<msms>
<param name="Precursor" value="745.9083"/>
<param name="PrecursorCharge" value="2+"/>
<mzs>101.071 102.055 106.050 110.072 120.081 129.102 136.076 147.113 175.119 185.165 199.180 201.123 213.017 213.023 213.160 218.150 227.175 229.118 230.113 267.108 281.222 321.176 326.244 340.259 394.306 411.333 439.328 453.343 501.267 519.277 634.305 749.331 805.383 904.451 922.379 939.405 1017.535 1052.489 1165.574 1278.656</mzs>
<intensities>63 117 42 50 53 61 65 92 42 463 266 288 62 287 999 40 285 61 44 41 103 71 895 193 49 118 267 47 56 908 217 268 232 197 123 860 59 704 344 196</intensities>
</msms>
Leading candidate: VLLLIW(kyn)DDPTSSK
P(correct): 90%
Theoretical neutral mass: 1489.8028 Da
Error: -0.5 ppm
Intensity explained: 80%
Bonds covered: 9 of 12
Observed mass: 1489.802 Da
Peak identities: 129.102 is y(1)-H2O, 147.113 is y(1), 185.165 is a(2), 199.180 is int(LL-CO), 213.160 is b(2), 227.175 is int(LL), 321.176 is y(3), 326.244 is b(3), 340.259 is int(LLL), 411.333 is a(4), 439.328 is b(4), 453.343 is int(LLLI), 501.267 is y(5)-H2O, 519.277 is y(5), 634.305 is y(6), 749.331 is y(7), 922.379 is y(8)-NH3, 939.405 is y(8), 1052.489 is y(9), 1165.574 is y(10), 1278.656 is y(11)

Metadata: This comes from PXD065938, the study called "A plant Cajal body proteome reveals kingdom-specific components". This sample is of Nicotiana benthamiana origin. Formaldehyde-fixed leaves; FANS then FAPS of CoilinA-GFP particles, ultracentrifugation; or TurboID biotin labelling with streptavidin enrichment. SDS-PAGE in-gel digestion, C18 StageTips; nanoLC-MS/MS on Exploris 480 (top20 HCD) or Q Exactive HF (top7). Conditions of this sample: material: leaf; extract: streptavidin-enriched biotinylated proteins; treatment: biotin labelling; method: Q Exactive HF, top7; pooled peak list. Protease: trypsin. These are deconvoluted peaks, so an ion of higher charge, the precursor included, can appear at its 1+ m/z.